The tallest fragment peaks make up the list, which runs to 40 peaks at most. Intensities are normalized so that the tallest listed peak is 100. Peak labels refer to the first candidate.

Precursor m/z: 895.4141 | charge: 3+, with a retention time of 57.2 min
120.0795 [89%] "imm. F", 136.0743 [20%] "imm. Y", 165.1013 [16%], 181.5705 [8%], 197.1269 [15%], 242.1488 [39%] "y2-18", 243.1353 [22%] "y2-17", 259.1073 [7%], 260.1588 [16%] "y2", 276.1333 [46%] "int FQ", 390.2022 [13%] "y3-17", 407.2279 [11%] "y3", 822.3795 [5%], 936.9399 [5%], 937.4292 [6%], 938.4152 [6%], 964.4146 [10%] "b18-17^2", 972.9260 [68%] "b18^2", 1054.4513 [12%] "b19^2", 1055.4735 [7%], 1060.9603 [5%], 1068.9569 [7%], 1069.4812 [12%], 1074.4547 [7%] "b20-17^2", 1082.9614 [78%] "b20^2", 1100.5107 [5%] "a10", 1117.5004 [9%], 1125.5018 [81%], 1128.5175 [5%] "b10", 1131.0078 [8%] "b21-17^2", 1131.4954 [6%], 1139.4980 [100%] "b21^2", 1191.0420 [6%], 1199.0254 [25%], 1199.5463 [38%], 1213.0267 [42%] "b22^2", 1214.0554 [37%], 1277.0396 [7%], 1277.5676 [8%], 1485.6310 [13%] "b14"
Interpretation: SGYNTRATNYNAGDRSTDYGIFQI [probable, 90%]
Formula: C115H170N34O41; Explained intensity: 66%; Backbone bonds with an ion: 7 of 23; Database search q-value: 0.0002; Source protein: Lysozyme C (LYZ, P61626); Protein positions: 54-77; Protein's organism: Homo sapiens; Neutral mass: 2683.220 Da

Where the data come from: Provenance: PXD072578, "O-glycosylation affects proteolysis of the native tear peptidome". The sample was taken from Homo sapiens. Recorded for this sample: material: tear fluid; extract: endogenous peptides (10 kDa filtrate). Which protease was used? None; the peptides were measured undigested. Fragmentation by HCD; spectra measured on Orbitrap Eclipse.